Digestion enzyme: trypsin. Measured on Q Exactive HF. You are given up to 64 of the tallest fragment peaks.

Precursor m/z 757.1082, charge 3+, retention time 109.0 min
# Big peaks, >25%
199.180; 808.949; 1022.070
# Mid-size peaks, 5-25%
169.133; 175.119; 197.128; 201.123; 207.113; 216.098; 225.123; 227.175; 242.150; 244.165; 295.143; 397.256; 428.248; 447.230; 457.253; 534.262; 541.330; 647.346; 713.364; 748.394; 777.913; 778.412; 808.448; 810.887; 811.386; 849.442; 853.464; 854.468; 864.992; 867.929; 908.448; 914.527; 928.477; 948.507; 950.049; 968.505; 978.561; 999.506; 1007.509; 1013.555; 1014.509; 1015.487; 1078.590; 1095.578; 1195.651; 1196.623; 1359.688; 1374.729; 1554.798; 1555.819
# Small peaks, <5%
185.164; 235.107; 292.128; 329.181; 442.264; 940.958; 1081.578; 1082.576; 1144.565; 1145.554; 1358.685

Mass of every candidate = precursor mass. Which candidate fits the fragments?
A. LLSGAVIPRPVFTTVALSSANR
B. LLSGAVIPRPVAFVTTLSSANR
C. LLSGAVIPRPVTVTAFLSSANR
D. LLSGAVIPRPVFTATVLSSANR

Answer: B
The b and y ions that match come to 13 for A, 17 for B, 13 for C and 13 for D.

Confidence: 0.99
Peaks accounted for: 175.12 = y1 | 447.23 = y4 | 534.26 = y5 | 647.35 = y6 | 748.39 = y7 | 849.44 = y8 | 948.51 = y9 | 1095.58 = y10 | 808.45 = y15++ | 864.99 = y16++ | 914.53 = y17++ | 950.05 = y18++ | 978.56 = y19++ | 1022.07 = y20++ | 227.18 = b2 | 442.26 = b5 | 541.33 = b6 | 1013.56 = y20-NH3++ | 199.18 = a2 | 169.13 = internal PV-CO | 197.13 = internal PV | 201.12 = internal LS | 216.10 = internal SGA | 329.18 = internal LSGA | 808.95 = y15++ M+1